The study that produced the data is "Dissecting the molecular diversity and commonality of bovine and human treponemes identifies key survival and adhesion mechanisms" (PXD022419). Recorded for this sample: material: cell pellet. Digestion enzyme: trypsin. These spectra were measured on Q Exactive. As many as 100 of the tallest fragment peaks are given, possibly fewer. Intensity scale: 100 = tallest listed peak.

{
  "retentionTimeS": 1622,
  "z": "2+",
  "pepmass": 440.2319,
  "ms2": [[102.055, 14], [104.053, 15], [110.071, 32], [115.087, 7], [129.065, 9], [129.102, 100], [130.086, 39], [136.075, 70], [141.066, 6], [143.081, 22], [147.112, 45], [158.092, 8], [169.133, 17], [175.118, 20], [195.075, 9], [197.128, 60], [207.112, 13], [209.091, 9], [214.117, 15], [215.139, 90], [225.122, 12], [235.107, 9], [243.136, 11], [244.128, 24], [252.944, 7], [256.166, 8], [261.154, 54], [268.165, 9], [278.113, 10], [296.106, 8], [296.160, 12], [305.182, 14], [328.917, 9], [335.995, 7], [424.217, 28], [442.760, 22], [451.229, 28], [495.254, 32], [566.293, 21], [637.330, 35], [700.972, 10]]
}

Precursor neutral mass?
878.449 Da. Working: subtract the proton mass 1.00728 from the m/z, then multiply by 2.

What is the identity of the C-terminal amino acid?
K = lysine.

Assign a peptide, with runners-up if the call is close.
ELAAAYNK (prob. 0.99)

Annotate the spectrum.
- 102.055: a1
- 115.087: int(AA-CO)
- 129.102: y1-H2O
- 130.086: y1-NH3
- 136.075: immonium Y
- 143.081: int(AA)
- 147.112: y1
- 207.112: int(AY-CO)
- 214.117: int(AAA)
- 215.139: a2
- 225.122: b2-H2O
- 235.107: int(AY)
- 243.136: b2
- 244.128: y2-NH3
- 256.166: int(LAA)
- 261.154: y2
- 278.113: int(YN)
- 296.160: b3-H2O
- 424.217: y3
- 495.254: y4
- 566.293: y5
- 637.330: y6

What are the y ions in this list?
y1, y2, y3, y4, y5 and y6.